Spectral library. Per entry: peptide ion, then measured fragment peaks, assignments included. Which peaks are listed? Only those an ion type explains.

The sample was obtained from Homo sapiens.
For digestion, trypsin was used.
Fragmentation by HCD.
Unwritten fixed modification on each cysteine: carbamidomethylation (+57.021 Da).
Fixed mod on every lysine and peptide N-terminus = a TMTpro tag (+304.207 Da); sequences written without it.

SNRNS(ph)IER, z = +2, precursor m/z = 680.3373
158.0922 1 y1-NH3
175.1187 8 y1
304.1613 1 y2
417.2448 2 y3
423.2314 1 b5-H3PO4 2+
486.2662 2 y4-H3PO4
544.2933 2 b7-H3PO4 2+
600.3065 2 y5-H3PO4
631.3486 100 parent-H3PO4 2+
662.3889 1 b3
671.8237 2 parent-NH3 2+
776.4297 1 b4
845.4536 2 b5-H3PO4
1087.5778 3 b7-H3PO4
Estimated confidence: secure